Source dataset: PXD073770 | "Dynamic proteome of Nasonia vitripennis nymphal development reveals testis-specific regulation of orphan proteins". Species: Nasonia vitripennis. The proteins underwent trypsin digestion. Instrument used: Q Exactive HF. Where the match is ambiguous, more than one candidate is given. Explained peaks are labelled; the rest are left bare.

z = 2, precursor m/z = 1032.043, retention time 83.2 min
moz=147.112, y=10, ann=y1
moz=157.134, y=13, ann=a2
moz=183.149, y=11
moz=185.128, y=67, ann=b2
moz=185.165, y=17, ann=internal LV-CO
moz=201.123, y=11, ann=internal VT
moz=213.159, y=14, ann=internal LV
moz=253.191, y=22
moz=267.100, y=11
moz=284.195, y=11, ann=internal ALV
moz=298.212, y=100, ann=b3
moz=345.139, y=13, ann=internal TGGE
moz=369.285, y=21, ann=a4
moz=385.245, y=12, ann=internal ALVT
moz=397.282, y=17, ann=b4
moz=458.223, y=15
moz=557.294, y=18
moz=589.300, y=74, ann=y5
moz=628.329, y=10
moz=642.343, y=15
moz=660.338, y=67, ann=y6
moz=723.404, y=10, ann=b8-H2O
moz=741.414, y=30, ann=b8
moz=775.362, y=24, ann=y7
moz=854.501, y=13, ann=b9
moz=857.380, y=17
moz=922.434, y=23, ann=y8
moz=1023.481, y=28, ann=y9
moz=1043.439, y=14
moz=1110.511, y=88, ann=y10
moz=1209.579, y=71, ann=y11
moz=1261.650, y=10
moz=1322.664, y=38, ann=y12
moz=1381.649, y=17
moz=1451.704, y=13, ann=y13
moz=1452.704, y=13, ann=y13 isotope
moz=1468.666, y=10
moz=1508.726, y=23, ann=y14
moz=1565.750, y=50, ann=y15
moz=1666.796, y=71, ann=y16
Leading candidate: LALVTGGEIVSTFDAPDMVK (very high)
PTMs: none
Calculated monoisotopic mass: 2062.0656 Da
Explained intensity: 85%
Bond coverage: 15 of 19
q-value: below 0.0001
Source protein: T-complex protein 1 subunit beta (A0A7M7LNN9)
Location: 322-341
Protein's organism: Nasonia vitripennis
Measured neutral mass: 2062.071 Da
Order not shown by the fragments: L1-A2, P16-V19